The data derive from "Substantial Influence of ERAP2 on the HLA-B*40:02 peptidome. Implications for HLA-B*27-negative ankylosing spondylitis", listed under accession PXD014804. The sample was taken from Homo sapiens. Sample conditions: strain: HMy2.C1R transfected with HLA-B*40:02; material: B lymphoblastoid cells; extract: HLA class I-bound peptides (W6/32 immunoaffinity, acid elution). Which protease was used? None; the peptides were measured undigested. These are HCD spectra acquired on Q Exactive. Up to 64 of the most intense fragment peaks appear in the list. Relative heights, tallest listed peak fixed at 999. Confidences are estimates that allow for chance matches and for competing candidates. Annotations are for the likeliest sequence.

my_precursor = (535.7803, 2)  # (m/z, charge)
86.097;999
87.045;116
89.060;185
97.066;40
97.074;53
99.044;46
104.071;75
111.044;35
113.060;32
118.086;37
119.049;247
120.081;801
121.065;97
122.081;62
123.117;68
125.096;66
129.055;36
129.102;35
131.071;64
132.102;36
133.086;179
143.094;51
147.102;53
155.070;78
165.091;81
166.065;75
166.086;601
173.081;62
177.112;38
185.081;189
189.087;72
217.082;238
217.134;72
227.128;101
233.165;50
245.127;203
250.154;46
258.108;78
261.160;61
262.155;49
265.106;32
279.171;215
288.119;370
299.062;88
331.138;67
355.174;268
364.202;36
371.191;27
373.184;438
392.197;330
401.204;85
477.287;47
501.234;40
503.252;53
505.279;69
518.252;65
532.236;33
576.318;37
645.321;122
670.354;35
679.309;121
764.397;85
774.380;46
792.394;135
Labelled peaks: 86.097 (imm. L/I); 120.081 (imm. F); 166.086 (y1); 189.087 (a2); 217.082 (b2); 217.134 (internal PF-CO); 245.127 (internal PF); 261.160 (y2-H2O); 279.171 (y2); 288.119 (b3); 392.197 (internal PFF); 401.204 (b4); 505.279 (internal LPFF); 645.321 (b6); 670.354 (y5); 764.397 (a7); 774.380 (b7-H2O); 792.394 (b7)
Candidates, best first:
1) SEALPFFLF 0.99
Modifications: none
Formula: C55H75N9O13
Mass error: -2.2 ppm
Explained intensity: 54%
Cleavages seen: 6 of 8
Taxon: Homo sapiens
Measured neutral mass: 1069.546 Da
Order not shown by the fragments: S1-E2, P5-F6